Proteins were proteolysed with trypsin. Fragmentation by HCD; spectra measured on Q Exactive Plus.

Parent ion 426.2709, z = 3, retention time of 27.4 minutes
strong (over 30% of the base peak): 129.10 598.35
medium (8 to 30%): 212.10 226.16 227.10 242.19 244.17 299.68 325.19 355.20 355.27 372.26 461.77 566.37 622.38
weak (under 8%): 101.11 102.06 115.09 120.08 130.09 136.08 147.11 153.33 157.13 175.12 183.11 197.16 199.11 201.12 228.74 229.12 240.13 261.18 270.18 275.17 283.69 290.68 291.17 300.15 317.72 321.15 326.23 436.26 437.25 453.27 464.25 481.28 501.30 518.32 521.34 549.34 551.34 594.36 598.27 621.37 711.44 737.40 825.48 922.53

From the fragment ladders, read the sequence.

The precursor is at m/z 426.2709, its charge is 3+, and its neutral mass is 1275.791 Da.

The y-ion series, read from the C-terminus, with a start of 19.018 (water plus a proton):
y1 147.11: +128.09 = K
y2 244.17: +97.06 = P
y3 372.26: +128.09 = K
y4 501.30: +129.04 = E
y5 598.35: +97.05 = P
y6 711.44: +113.09 = L/I
y7 825.48: +114.04 = N
y8 922.53: +97.05 = P
Going from the last y ion to the whole peptide (MH+): 354.27 = a gap, not read here

b ladder, starting at 1.007 for a proton, read from the N-terminus:
b2 242.19: +241.18 = tentatively K + L/I, order unknown
b3 355.27: +113.08 = L/I
b5 566.37: +211.10 = tentatively N + P, order unknown

Putting the steps together: [241.18]LPNLPEKPK. This is not a full sequence. L stands for leucine or isoleucine, which have the same mass.

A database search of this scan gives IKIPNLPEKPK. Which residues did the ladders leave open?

IK weighs 241.179, for the gap of 241.18.
Calculated mass 1275.791 Da; observed 1275.791 Da.

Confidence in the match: very high, 99%
Explained peaks:
101.11: Imm-K
102.06: Imm-E
129.10: y1-H2O
130.09: y1-NH3
147.11: y1
199.11: internal PE-CO
212.10: internal PN
226.16: y2-H2O
227.10: internal PE
242.19: b2
244.17: y2
275.17: b5-NH3^2
283.69: b5^2
290.68: y5-H2O^2
291.17: y5-NH3^2
299.68: y5^2
325.19: internal IPN
355.20: internal PEK
355.27: b3
372.26: y3
453.27: b8^2
461.77: y8^2
501.30: y4
518.32: y9^2
549.34: b5-NH3
566.37: b5
598.35: y5
711.44: y6
825.48: y7
922.53: y8